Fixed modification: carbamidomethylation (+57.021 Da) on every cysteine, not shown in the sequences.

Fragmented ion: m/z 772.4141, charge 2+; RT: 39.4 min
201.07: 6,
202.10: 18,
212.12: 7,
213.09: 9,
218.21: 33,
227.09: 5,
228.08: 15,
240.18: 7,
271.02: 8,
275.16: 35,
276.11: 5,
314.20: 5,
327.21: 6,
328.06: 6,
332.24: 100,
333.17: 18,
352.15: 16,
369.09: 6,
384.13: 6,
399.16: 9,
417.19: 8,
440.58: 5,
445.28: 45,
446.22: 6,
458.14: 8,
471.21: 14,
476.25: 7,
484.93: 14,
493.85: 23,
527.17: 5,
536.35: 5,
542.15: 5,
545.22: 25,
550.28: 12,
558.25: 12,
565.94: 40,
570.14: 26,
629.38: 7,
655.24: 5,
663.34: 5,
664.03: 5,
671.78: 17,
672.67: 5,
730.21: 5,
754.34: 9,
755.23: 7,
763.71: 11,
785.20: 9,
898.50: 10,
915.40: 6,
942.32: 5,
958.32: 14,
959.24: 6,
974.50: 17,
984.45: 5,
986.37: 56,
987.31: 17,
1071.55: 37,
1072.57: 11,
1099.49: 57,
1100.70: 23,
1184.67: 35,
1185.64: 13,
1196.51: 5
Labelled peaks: [(218.21, "y2 +AK"), (275.16, "y3 +G"), (332.24, "y4 +G"), (445.28, "y5 +I"), (558.25, "y6 +I"), (629.38, "y7 +A"), (974.50, "y10 +PFT"), (565.94, "y11^2+ +R"), (671.78, "y13^2+ +PD"), (202.10, "b2 +SN"), (570.14, "b5 +PDR"), (915.40, "b8 +PFT"), (458.14, "b8^2+"), (986.37, "b9 +A"), (493.85, "b9^2+"), (1099.49, "b10 +I"), (550.28, "b10^2+"), (201.07, "y2-17"), (314.20, "y4-18"), (898.50, "b8-17"), (271.02, "a3"), (542.15, "a5"), (763.71, "p-18^2+"), (446.22, "y5 M+1"), (987.31, "b9 M+1")]
Candidate sequences:
1. SNPDRPFTAIIGGAK (confident, 99%)
Chemical formula: C68H110N20O21 | Precursor error: -1.2 ppm | From protein: Phosphoglycerate kinase (pgk, P40924) | Location: 183-197 | Termini: one end was not made by the enzyme | Order not fixed by the main ion series: S1-N2, P3-D4, P6-T8, A14-K15

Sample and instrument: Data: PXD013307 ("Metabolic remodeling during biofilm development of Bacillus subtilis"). Sample source (organism): Bacillus subtilis subsp. subtilis NCIB 3610 = ATCC 6051 = DSM 10. Experimental condition: strain: NCIB 3610; material: pellicle biofilm cells; time: 32 h. Proteolysis: trypsin. MS/MS fragmentation: HCD. Expect fragment mass errors of up to 0.5 m/z.